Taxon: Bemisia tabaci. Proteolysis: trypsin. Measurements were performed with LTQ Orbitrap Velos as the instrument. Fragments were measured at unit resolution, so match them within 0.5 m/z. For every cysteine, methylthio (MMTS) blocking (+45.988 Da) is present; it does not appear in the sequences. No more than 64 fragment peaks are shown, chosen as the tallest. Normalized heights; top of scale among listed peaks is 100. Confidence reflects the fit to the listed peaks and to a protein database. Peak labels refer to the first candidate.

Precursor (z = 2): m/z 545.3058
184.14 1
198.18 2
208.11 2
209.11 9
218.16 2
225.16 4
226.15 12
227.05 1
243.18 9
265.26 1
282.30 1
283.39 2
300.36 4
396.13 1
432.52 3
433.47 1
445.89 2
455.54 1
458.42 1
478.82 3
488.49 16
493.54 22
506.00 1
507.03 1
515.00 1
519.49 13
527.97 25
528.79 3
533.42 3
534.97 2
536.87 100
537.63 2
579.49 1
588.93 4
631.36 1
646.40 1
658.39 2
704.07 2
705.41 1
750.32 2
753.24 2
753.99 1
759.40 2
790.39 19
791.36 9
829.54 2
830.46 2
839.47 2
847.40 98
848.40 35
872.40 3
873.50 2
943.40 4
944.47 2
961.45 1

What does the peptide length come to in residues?
Its length is 10 residues.

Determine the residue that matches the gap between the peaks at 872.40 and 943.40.
A difference of 71.00 is observed; it matches alanine (A), residue mass 71.04.

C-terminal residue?
Lysine, symbol K.

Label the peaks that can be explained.
790.39 [y7] | 847.40 [y8 +G] | 488.49 [y9(2+) +K] | 243.18 [b2 +NK] | 872.40 [b8] | 943.40 [b9 +A] | 225.16 [b2-H2O] | 226.15 [b2-NH3] | 791.36 [y7 13C] | 848.40 [y8 13C] | 944.47 [b9 13C]

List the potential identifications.
NKGPNFTIAK, 0.99

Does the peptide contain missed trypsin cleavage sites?
1; cleavage was missed after K2.